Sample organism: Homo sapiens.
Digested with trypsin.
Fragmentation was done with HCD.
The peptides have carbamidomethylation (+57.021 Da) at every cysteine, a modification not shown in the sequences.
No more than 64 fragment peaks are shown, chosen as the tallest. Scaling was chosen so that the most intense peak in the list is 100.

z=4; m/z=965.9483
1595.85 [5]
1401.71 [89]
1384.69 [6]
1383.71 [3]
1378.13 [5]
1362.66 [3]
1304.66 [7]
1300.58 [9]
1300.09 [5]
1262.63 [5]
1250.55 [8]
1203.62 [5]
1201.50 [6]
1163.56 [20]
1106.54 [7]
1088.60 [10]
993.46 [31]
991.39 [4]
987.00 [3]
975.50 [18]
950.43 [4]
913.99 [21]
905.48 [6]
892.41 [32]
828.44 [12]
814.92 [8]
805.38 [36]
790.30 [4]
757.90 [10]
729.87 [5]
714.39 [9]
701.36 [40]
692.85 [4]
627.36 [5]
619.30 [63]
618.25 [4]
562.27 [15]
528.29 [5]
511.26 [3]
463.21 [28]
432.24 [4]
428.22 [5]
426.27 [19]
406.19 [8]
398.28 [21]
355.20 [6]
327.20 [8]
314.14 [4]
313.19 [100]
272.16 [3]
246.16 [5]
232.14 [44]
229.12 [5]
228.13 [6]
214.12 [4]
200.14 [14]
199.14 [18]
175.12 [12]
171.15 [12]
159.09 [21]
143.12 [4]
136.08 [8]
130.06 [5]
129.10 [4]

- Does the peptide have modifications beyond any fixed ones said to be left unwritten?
  Nope.

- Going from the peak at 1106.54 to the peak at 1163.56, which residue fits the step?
  The distance between the peaks is 57.02, which fits the residue mass of glycine (G), 57.02.

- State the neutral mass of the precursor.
  (m/z − 1.00728) × 4 = 3859.764 Da.

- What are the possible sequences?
  #1 IDTCQGDSGGPLMCKDSKESAYVVVGITSWGVGCAR (prob. 99%)

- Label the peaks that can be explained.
  136.08 [imm(Y)]; 159.09 [imm(W)]; 175.12 [y1]; 214.12 [internal GVG]; 229.12 [b2]; 246.16 [y2]; 272.16 [internal GIT]; 406.19 [y3]; 463.21 [y4]; 562.27 [y5]; 618.25 [b5]; 619.30 [y6]; 790.30 [b7]; 805.38 [y7]; 892.41 [y8]; 993.46 [y9]; 1106.54 [y10]; 1163.56 [y11]; 1201.50 [b12]; 1250.55 [b23²⁺]; 1262.63 [y12]; 1300.09 [b24²⁺]; 1378.13 [b26²⁺]

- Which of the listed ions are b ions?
  b2, b5, b7, b12, b23, b24 and b26.